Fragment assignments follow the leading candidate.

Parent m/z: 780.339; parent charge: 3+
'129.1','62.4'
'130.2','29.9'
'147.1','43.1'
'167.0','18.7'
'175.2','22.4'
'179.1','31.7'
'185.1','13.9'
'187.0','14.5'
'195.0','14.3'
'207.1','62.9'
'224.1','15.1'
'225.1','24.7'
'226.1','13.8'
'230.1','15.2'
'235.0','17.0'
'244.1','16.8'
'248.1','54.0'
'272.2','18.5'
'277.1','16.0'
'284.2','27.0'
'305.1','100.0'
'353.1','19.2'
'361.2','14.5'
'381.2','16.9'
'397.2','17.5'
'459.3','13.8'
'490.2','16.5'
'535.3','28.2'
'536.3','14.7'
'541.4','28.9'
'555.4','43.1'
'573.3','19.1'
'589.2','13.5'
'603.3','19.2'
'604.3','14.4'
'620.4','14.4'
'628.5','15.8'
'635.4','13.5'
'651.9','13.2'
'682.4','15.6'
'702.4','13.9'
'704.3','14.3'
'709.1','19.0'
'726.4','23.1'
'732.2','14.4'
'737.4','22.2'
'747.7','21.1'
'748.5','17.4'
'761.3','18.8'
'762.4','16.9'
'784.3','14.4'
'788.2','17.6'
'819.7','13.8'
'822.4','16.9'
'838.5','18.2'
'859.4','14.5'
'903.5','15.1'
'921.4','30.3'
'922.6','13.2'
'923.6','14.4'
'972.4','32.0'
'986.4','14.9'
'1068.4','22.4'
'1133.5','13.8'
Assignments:
y1-H2O	129.1
y1	147.1
b2-H3PO4	207.1
y2-H2O or b4²⁺	230.1
y2	248.1
a2	277.1
b2	305.1
y3	361.2
b8-H3PO4²⁺	381.2
b5-H3PO4	490.2
y5	535.3
b12-H3PO4²⁺	555.4
b6-H3PO4	603.3
y11²⁺	635.4
b14-H3PO4²⁺	702.4
b7-H3PO4	704.3
y7	737.4
prec-H3PO4³⁺	747.7
y8	838.5
b8	859.4
b11-H3PO4	972.4
Best match: HS[+79.9663]PGEITGPGGHFM[+15.9949]TSDSSLTK - strong, 95%
Molecular formula: C95H148N27O38PS
Calculated mass: 2337.9937 Da
Intensity explained: 45%
Species: Mus musculus
Residues whose order the peaks leave open: H1-S2, P3-G8, P9-G11, H12-M14, S16-D17

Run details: Organism of origin: Mus musculus. The instrument was Orbitrap Fusion Lumos. Expect fragment mass errors of up to 0.5 m/z.